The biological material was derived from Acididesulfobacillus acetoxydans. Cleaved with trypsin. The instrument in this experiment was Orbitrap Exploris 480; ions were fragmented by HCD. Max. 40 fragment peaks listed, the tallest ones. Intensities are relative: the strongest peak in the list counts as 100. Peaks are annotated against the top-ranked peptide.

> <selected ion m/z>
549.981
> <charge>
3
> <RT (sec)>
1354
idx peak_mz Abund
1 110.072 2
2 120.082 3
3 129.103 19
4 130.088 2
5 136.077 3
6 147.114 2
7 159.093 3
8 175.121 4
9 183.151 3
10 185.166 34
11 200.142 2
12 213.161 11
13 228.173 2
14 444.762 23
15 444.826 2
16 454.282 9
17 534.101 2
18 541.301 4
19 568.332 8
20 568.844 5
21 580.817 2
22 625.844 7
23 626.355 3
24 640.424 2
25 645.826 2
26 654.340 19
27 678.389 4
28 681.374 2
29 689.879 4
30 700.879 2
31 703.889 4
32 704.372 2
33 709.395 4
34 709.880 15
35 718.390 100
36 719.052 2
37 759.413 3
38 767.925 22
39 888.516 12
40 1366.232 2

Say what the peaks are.
120.082: imm. F
129.103: y1-H2O
130.088: y1-NH3
147.114: y1
185.166: a2
213.161: b2
454.282: y7++
568.332: y9++
625.844: y10++
626.355: b6
681.374: y11-NH3++
689.879: y11++
709.395: y12-H2O++
709.880: y12-NH3++
718.390: y12++
759.413: y13-NH3++
767.925: y13++

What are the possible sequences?
#1 LVGQDLDSFRRLTK - 99%

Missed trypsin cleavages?
Number missed: 2, directly after R10 and R11.

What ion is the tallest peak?
Assignment for m/z 718.390: y12++, i.e. the last 12 residues (GQDLDSFRRLTK), charge 2+.

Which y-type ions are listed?
y1, y7, y9, y10, y11, y12 and y13.